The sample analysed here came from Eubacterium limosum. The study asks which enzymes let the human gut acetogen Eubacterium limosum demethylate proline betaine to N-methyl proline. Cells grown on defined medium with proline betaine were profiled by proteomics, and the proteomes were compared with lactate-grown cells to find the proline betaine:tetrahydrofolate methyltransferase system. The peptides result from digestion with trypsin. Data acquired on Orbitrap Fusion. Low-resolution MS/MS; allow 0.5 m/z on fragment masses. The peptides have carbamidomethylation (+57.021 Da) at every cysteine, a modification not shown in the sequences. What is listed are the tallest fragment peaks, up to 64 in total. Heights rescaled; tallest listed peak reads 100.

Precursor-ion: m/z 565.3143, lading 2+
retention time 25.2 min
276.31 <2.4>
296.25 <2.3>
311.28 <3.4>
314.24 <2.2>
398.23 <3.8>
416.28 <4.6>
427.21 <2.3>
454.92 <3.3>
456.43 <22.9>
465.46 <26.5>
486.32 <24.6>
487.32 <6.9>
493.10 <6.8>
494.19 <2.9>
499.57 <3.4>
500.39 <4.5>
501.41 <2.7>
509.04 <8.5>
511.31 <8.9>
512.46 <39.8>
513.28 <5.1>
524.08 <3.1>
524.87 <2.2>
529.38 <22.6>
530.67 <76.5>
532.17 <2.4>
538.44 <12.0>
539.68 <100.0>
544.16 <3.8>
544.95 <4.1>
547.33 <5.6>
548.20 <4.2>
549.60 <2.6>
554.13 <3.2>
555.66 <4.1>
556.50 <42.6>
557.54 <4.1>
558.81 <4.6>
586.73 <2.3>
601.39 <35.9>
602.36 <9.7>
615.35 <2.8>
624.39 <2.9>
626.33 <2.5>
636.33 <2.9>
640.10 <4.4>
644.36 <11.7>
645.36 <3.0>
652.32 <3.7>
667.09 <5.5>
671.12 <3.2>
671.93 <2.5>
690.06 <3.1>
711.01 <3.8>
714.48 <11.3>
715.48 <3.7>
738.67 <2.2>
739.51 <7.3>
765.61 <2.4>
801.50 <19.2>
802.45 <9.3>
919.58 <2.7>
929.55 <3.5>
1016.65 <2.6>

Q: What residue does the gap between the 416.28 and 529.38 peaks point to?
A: The observed gap, 113.10, agrees with the residue mass of leucine or isoleucine (L/I), 113.08.

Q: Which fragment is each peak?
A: 276.31 (y(2) +TR), 486.32 (y(4) +PL), 601.39 (y(5) +D), 714.48 (y(6) +L), 801.50 (y(7) +S), 929.55 (y(8) +Q), 465.46 (y(8)^2+), 1016.65 (y(9) +S), 509.04 (y(9)^2+), 416.28 (b(4)), 529.38 (b(5) +L), 644.36 (b(6) +D), 456.43 (y(8)-18^2+), 311.28 (b(3)-18), 398.23 (b(4)-18), 511.31 (b(5)-18), 626.33 (b(6)-18), 556.50 (parent-18^2+), 487.32 (y(4) iso1), 602.36 (y(5) iso1), 645.36 (b(6) iso1), 715.48 (y(6) iso1), 802.45 (y(7) iso1)

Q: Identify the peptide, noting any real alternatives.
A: {"ISQSLDPLTR": 0.99}

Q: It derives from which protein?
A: Lysophospholipase (PTZ04_13230, A0ABT5UQI2), residues 146 to 155; the same sequence is also encoded elsewhere (other genes: 1).

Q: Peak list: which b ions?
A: b4, b5 and b6.

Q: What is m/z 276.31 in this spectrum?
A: That peak, m/z 276.31, is y(2): the last 2 residues (TR), charge 1+.